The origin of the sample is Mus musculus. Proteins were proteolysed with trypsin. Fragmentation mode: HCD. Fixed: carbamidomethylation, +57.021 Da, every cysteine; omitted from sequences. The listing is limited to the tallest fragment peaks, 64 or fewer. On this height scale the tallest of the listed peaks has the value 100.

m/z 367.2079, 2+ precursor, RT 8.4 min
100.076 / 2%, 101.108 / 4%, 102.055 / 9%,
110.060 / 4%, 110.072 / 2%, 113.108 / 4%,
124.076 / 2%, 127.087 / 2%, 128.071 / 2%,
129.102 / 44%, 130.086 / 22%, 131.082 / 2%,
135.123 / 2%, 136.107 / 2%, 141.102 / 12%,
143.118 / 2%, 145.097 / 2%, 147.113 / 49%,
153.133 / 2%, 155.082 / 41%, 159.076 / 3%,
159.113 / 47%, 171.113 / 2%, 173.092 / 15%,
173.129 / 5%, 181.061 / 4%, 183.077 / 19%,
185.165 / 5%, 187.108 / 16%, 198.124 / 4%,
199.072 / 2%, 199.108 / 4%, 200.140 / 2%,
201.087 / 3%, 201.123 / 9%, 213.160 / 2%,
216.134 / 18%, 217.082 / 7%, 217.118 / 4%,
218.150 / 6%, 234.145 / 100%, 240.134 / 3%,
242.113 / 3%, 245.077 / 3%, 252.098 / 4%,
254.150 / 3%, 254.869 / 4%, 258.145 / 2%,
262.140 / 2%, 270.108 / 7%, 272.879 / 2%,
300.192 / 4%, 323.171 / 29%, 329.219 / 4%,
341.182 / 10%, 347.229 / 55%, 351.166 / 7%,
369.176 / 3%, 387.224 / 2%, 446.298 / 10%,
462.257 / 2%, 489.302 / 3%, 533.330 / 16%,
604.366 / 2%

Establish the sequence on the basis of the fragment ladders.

The precursor is at m/z 367.2079, its charge is 2+, and its neutral mass is 732.401 Da.

y series, C-terminal residue first, counted from water plus a proton (19.018):
y1 147.113: +128.095 = K
y2 234.145: +87.032 = S
y3 347.229: +113.084 = L/I
y4 446.298: +99.069 = V
y5 533.330: +87.032 = S
y6 604.366: +71.036 = A
The whole peptide (MH+) lies 129.04 above the last y ion, matching E

The matched peptide reads EASVISK and has a calculated mass of 732.402 Da. The masses do not tell L from I, so that choice is not read from the ladders.

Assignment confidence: 99%
Peak labels: immonium K (101.11), a1 (102.06), y1-18 (129.10), y1-17 (130.09), internal-AS-28 (131.08), y1 (147.11), internal-AS (159.08), internal-SV-28 (159.11), a2 (173.09), internal-IS-28 (173.13), b2-18 (183.08), internal-VI-28 (185.17), internal-SV (187.11), b2 (201.09), internal-IS (201.12), internal-VI (213.16), y2-18 (216.13), y2-17 (217.12), y2 (234.15), internal-ASV-18 (240.13), internal-ASV (258.15), b3-18 (270.11), internal-SVI (300.19), y3-18 (329.22), y3 (347.23), b4-18 (369.18), internal-SVIS (387.22), y4 (446.30), y5 (533.33), y6 (604.37)